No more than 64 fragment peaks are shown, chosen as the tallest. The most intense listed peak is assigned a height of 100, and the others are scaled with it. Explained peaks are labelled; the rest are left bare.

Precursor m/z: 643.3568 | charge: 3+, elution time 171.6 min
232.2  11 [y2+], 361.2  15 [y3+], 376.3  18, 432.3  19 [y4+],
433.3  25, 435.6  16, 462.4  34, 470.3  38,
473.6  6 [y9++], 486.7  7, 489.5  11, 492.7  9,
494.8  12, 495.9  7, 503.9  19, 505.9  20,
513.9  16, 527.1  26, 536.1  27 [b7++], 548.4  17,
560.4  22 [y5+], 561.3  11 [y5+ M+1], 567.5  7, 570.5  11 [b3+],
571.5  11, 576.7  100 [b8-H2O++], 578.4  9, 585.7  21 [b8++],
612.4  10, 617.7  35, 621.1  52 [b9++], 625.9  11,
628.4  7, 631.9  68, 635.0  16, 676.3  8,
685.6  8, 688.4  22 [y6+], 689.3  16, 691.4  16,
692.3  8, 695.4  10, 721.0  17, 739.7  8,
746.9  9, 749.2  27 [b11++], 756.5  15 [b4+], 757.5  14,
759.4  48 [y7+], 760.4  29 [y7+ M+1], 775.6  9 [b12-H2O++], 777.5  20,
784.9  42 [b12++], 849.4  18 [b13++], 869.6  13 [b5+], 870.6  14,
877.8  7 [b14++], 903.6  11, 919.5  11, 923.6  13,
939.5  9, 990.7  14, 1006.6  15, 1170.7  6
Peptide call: [TMT6plex]-NLLWINSVAQQAEGR
Estimated confidence: firm, 99%
Modifications: a TMT 6/10/11-plex tag on the N-terminus
Calculated mass: 1927.0478 Da
Error: +0.4 ppm
Share of listed intensity explained: 44%
Bond coverage: 12 of 14
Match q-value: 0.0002
Source protein: Serine/threonine-protein kinase SMG1 (SMG1, Q96Q15)
Position in protein: 1103-1117
Species: Homo sapiens
Measured neutral mass: 1927.049 Da

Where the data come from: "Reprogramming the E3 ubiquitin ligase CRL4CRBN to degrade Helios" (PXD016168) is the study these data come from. The sample originates from Homo sapiens. Recorded for this sample: run type: fraction series; strain: Jurkat; material: cells; health: T-cell acute lymphoblastic leukemia cell line; time: 4 hours; tmt channels: vehicle (DMSO) x3, ALV1 1 µM, ALV2 1 µM; fraction: 15. enzyme=trypsin. Instrument = Orbitrap Fusion Lumos; fragmentation = CID. The fragment scans are low resolution (about ±0.5 m/z).